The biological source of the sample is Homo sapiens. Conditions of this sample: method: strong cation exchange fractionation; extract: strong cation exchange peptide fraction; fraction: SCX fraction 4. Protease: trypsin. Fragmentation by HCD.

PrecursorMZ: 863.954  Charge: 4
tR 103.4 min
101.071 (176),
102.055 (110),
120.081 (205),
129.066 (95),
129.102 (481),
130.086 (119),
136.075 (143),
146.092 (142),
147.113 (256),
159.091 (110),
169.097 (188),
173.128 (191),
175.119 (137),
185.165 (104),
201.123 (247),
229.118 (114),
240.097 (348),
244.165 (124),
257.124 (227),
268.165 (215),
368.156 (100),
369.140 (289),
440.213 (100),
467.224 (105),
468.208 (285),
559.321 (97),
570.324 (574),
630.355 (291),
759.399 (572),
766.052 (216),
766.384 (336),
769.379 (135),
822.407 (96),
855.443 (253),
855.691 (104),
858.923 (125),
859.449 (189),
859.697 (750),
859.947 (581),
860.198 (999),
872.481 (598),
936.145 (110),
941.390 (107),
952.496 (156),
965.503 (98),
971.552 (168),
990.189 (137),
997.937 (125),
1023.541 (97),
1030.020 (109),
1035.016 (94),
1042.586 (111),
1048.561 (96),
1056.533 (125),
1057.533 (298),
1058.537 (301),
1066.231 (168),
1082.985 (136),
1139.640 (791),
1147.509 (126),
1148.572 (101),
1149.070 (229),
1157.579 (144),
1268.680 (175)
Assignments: 147.113 is y1, 559.321 is y5, 630.355 is y6, 759.399 is y7, 872.481 is y8, 971.552 is y9, 1042.586 is y10, 1139.640 is y11, 570.324 is y11^2+, 1268.680 is y12, 1048.561 is y19^2+, 952.496 is y26^3+, 990.189 is y27^3+, 1066.231 is y29^3+, 257.124 is b2, 1157.579 is b20^2+, 965.503 is b26^3+, 129.102 is y1-18, 130.086 is y1-17, 240.097 is b2-17, 368.156 is b3-18, 369.140 is b3-17, 467.224 is b4-18, 468.208 is b4-17, 1035.016 is b18-17^2+, 1148.572 is b20-18^2+, 1149.070 is b20-17^2+, 101.071 is a1, 859.449 is p-18^4+, 859.697 is p-17^4+, 169.097 is int PA, 201.123 is int EV-28, 229.118 is int EV, 268.165 is int PAV, 102.055 is Imm-E, 859.947 is p-17^4+ isotope, 860.198 is p-17^4+ 2nd isotope
Top candidate: QQEVIADKQMSVKEDLDKVEPAVIEAQNAVK (confidence 0.90)
Chemical formula: C148H250N40O52S
Calculated monoisotopic mass: 3451.7868 Da
Cleavages seen: 13 of 30
Source protein: Cytoplasmic dynein 1 heavy chain 1 (DYNC1H1, Q14204)
Protein's organism: Homo sapiens
Precursor neutral mass: 3451.787 Da
Residues the ladder does not order: E3-V4, A6-V12, K13-V19, Q27-V30